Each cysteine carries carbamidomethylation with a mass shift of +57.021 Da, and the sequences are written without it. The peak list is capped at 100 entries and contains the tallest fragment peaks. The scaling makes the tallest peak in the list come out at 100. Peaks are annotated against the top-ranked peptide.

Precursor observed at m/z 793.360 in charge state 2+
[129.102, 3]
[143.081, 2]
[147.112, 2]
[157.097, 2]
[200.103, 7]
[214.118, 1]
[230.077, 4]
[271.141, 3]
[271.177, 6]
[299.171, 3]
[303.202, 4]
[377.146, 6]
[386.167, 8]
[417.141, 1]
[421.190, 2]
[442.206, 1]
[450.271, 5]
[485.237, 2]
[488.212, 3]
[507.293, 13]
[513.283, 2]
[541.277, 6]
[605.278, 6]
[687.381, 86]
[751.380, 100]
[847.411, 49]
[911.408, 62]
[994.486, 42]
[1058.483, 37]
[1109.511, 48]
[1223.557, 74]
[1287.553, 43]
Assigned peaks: 147.112: y_1+, 303.202: y_3+, 450.271: y_4+, 507.293: y_5+, 751.380: y_7+, 911.408: y_8+, 1058.483: y_9+, 1287.553: y_11+, 143.081: b_1+, 200.103: b_2+, 299.171: b_3+, 129.102: y_1-H2O+, 271.177: a_3+, 157.097: int(GV), 214.118: int(VN), 230.077: int(ND), 271.141: int(GVN), 377.146: int(NDF), 386.167: int(GVND), 605.278: int(P(+15.99)MGFGV)
Interpretation: (+43.01)-VGVNDFCP(+15.99)MGFGVK, probability 0.45; else (+43.01)-VGVNDFCPM(+15.99)GFGVK, probability 0.40; else something else, probability 0.15
Organism: Homo sapiens | Observed mass: 1584.705 Da

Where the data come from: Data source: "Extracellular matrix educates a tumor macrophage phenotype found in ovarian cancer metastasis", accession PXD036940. Species sampled: Homo sapiens. Sample conditions: clinical group: ovarian cancer metastasis; extract: ECM enrichment, urea solubilization, trypsin digest. Proteolysis was carried out with trypsin. Spectrometer: Q Exactive.